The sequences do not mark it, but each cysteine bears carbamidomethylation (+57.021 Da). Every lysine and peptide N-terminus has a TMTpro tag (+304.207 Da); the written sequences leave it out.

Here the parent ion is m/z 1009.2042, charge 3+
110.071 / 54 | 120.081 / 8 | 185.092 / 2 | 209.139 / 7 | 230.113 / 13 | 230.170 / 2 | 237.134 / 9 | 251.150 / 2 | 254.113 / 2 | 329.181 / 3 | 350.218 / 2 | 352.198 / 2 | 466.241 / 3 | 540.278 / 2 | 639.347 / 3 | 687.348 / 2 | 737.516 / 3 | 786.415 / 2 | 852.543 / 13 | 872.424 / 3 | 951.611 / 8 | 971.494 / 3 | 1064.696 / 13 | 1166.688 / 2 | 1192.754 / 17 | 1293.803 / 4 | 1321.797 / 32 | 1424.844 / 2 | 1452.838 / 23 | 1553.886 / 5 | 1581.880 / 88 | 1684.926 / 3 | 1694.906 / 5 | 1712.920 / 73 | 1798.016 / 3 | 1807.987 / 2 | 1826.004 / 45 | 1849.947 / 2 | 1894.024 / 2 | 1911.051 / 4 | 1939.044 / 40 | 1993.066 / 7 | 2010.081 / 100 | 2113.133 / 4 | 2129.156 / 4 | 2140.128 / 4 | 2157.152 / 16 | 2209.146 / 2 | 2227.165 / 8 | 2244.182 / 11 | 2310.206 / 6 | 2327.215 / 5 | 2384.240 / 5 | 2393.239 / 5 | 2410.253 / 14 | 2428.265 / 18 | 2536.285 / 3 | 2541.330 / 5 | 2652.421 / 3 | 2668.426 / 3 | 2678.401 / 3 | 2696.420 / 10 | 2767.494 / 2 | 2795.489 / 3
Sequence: KDVLQEMEMLNAFSTTIHVPN
Match probability: 99%
Modified residues: only the fixed ones; Precursor error: -0.1 ppm; Matched intensity: 61%; Backbone bonds with an ion: 13 of 20; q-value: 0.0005; Species: Rattus norvegicus; Precursor neutral mass: 3024.591 Da; Order not fixed by the main ion series: N11-I17, P20-N21
Annotation: 110.071 imm(H) | 120.081 imm(F) | 209.139 int. HV-CO | 230.113 y2+ | 237.134 int. HV | 251.150 int. IH | 329.181 y3+ | 350.218 int. IHV | 352.198 int. TIH | 466.241 y4+ | 737.516 b1+ | 852.543 b2+ | 951.611 b3+ | 1064.696 b4+ | 1192.754 b5+ | 1293.803 a6+ | 1321.797 b6+ | 1424.844 a7+ | 1452.838 b7+ | 1553.886 a8+ | 1581.880 b8+ | 1684.926 a9+ | 1694.906 b9-H2O+ | 1712.920 b9+ | 1798.016 a10+ | 1807.987 b10-H2O+ | 1826.004 b10+ | 1993.066 b12-H2O+ | 2140.128 b13-H2O+ | 2227.165 b14-H2O+

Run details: Taxon: Rattus norvegicus. Experimental condition: material: hippocampus; time: young adult (8 weeks old at start); tmt mix: ethanol gavage and water gavage rats; fraction: 9. Digest: trypsin. Data acquired on Q Exactive HF.